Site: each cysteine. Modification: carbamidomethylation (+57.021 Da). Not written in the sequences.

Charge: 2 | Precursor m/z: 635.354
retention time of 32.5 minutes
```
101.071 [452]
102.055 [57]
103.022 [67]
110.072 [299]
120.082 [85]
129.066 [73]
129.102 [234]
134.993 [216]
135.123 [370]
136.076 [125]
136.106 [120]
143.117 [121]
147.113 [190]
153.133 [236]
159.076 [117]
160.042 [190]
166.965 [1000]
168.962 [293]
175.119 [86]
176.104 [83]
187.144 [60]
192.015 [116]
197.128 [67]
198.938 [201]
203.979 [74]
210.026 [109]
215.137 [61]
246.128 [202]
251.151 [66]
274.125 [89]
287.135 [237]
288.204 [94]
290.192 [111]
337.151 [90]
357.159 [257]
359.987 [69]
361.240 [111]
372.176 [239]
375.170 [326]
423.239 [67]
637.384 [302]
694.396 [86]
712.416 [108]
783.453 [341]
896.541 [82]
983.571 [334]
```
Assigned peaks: 101.071 (imm. Q), 110.072 (imm. H), 135.123 (y1-H2O), 136.106 (y1-NH3), 153.133 (y1), 159.076 (b2), 287.135 (b3), 290.192 (y2), 712.416 (y6), 783.453 (y7), 896.541 (y8), 983.571 (y9)
Likeliest peptide: TGQSLATLHAHK(+6.02) (prob. 99%)
Modified residues: a heavy SILAC label on K12 | Calculated monoisotopic mass: 1268.6933 Da | Share of listed intensity explained: 34% | Bond coverage: 7 of 11 | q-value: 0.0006 | Protein's organism: Mus musculus | Stretches of unproven order: T1-G2, T7-A10

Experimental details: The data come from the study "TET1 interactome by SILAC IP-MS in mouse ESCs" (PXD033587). Biological source: Mus musculus. Sample details: material: embryonic stem cells; silac mix: Tet1 FLAG IP (light) vs empty vector IP (heavy). Protein digestion was performed with trypsin. Fragmentation: HCD; instrument: LTQ Orbitrap Velos.